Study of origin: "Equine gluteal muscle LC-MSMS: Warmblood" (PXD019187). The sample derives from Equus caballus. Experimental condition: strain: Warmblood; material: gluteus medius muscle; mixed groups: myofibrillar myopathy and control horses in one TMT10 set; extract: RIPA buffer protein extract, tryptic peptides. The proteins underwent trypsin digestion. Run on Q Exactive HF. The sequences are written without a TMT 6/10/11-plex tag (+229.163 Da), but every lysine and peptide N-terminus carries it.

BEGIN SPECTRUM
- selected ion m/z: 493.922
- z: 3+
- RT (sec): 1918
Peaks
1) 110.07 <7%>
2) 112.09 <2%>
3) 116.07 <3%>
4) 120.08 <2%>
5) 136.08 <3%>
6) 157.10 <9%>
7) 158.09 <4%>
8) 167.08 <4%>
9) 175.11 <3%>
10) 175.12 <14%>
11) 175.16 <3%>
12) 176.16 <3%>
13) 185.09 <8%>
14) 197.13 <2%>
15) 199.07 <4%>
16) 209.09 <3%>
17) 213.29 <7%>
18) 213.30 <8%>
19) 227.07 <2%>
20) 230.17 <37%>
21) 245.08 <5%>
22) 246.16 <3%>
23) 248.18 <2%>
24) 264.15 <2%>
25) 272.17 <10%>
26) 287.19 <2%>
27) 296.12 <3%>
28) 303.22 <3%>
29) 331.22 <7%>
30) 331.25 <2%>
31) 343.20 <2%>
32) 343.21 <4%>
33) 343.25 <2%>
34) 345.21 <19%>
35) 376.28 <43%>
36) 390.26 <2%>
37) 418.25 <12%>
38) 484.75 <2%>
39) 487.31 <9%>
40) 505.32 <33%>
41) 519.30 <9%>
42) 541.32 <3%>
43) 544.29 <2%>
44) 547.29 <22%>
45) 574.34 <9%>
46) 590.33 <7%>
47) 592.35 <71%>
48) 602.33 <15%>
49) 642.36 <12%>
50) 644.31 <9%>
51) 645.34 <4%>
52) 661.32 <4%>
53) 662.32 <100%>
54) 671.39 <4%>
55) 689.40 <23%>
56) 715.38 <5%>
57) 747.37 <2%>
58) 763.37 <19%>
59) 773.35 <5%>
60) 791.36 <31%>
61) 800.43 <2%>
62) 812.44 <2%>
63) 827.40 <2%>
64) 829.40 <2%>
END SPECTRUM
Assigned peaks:
* 376.28 = y1+ +K
* 505.32 = y2+ +E
* 592.35 = y3+ +S
* 689.40 = y4+ +P
* 345.21 = y4++
* 331.22 = b1+ +T
* 418.25 = b2+ +S
* 547.29 = b3+ +E
* 662.32 = b4+ +D
* 791.36 = b5+ +E
* 487.31 = y2-H2O+
* 574.34 = y3-H2O+
* 671.39 = y4-H2O+
* 800.43 = y5-H2O+
* 644.31 = b4-H2O+
* 773.35 = b5-H2O+
* 303.22 = a1+
* 390.26 = a2+
* 519.30 = a3+
* 763.37 = a5+
* 157.10 = internal PS-CO
* 167.08 = internal PS-H2O
* 185.09 = internal PS
* 227.07 = internal ED-H2O
* 245.08 = internal ED
* 230.17 = cleaved tag
Peptide matches:
- TSEDEPSEK	0.99
Elemental formula: C56[13C]8H104N12[15N]2O25; Theoretical neutral mass: 1478.7506 Da; Share of listed intensity explained: 75%; Measured neutral mass: 1478.744 Da; Residues the ladder does not order: none